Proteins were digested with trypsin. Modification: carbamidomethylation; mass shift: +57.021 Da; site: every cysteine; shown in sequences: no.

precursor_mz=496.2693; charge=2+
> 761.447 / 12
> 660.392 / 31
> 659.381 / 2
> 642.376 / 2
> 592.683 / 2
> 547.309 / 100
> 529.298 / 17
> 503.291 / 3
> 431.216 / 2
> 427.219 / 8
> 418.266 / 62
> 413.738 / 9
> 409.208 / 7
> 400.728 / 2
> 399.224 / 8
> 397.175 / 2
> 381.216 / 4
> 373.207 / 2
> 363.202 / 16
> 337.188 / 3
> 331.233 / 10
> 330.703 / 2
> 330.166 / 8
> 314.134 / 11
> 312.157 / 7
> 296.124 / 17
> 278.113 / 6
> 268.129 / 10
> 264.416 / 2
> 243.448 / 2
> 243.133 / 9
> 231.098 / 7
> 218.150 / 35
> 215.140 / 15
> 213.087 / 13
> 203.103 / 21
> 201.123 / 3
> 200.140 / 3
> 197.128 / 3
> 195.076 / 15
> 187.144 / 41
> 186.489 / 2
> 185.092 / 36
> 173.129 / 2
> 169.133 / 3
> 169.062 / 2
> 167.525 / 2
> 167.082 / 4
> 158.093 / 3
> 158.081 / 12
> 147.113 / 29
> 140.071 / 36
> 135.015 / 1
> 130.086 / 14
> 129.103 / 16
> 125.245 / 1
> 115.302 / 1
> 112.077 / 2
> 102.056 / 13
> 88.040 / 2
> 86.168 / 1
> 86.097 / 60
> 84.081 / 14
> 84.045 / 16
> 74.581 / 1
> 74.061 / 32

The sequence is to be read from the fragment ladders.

Precursor neutral mass is 990.524 Da (m/z 496.2693, charge state 2+).

y series, read from the C-terminus, beginning at water plus a proton (19.018):
y1 147.113: +128.095 = K
y2 218.150: +71.037 = A
y3 331.233: +113.083 = L/I
y4 418.266: +87.033 = S
y5 547.309: +129.043 = E
y6 660.392: +113.083 = L/I
y7 761.447: +101.055 = T
From the last y ion to the intact peptide (MH+): 230.08 = perhaps E + T (order unknown)

Together the steps give <230.08>TLESLAK, with each open stretch written as its mass. Each L may be isoleucine.

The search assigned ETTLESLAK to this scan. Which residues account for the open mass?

ET weighs 230.090, for the gap of 230.08.
The peptide's calculated mass is 990.523 Da.

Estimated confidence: very high
Explained peaks: 147.113 is y1 +K, 218.150 is y2 +A, 331.233 is y3 +L, 418.266 is y4 +S, 547.309 is y5 +E, 660.392 is y6 +L, 330.703 is y6++, 761.447 is y7 +T, 231.098 is b2 +ET, 129.103 is y1-H2O, 130.086 is y1-NH3, 200.140 is y2-H2O, 201.123 is y2-NH3, 529.298 is y5-H2O, 642.376 is y6-H2O, 213.087 is b2-H2O, 314.134 is b3-H2O, 427.219 is b4-H2O, 102.056 is a1, 203.103 is a2, 187.144 is TL-CO internal, 197.128 is TL-H2O internal, 215.140 is TL internal, 243.133 is LE internal, 312.157 is LES-H2O internal, 330.166 is LES internal, 431.216 is TLES internal, 74.061 is immonium T, 84.045 is immonium E-H2O, 84.081 is immonium K-NH3, 86.097 is immonium L/I